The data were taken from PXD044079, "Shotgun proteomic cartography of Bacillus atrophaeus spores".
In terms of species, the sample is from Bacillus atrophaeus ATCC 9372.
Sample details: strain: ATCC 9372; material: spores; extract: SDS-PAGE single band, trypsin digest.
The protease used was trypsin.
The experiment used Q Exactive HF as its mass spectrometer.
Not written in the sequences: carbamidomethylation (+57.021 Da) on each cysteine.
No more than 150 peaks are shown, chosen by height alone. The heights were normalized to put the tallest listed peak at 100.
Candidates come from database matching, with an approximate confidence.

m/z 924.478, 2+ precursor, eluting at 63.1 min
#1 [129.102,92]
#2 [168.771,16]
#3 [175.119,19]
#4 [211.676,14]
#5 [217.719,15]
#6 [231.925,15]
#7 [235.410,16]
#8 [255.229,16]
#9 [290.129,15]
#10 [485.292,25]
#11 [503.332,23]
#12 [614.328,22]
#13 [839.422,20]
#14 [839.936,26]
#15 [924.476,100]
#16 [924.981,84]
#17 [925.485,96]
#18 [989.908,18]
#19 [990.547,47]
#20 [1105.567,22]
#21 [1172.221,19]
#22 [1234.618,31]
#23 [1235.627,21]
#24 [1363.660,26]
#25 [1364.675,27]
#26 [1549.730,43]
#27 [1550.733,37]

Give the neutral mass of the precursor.
1846.941 Da = 2 × (m/z − 1.00728).

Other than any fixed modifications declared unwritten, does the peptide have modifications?
None.

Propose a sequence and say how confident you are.
1. AVKWEEDGTITDSLKR - 99%

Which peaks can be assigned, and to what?
175.12 y1 | 503.33 y4 | 990.55 y9 | 1105.57 y10 | 1234.62 y11 | 1363.66 y12 | 1549.73 y13 | 839.42 y14 2+ | 485.29 b4 | 614.33 b5 | 924.48 p 2+ | 924.98 p 2+ M+1 | 925.49 p 2+ M+2 | 1235.63 y11 M+1 | 1364.68 y12 M+1 | 1550.73 y13 M+1

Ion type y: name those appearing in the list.
y1, y4, y9, y10, y11, y12, y13 and y14.

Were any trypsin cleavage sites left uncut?
2, namely after K3 and K15.

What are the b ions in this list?
b4 and b5.

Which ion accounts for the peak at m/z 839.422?
You are looking at y14 2+ at m/z 839.422, which corresponds to the last 14 residues (KWEEDGTITDSLKR), charge 2+.